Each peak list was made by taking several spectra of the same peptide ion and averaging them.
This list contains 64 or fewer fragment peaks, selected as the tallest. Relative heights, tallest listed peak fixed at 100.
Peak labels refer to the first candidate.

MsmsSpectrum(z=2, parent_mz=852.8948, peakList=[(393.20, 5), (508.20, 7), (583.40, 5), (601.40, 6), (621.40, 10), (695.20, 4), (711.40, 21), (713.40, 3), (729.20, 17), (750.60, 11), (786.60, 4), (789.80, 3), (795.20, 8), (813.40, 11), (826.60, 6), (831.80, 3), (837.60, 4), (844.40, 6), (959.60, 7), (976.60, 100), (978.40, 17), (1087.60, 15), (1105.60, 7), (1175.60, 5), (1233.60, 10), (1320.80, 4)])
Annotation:
| m/z | ion |
|---|---|
| 393.20 | y3 |
| 508.20 | y4 |
| 583.40 | b7-H2O |
| 601.40 | b7 |
| 621.40 | y5 |
| 711.40 | b8-H2O |
| 729.20 | b8 |
| 750.60 | y6 |
| 826.60 | b9 |
| 959.60 | y8-NH3 |
| 976.60 | y8 |
| 1087.60 | y9-NH3 |
| 1175.60 | y10 |
Shortlist:
1. AAQDSGAQPEELDAFR, very high
Modified residues: none; Elemental formula: C71H109N21O28; Cleavages seen: 8 of 15

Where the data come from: Species of origin: Danio rerio. Fragmentation | CID. Expect fragment mass errors of up to 0.5 m/z.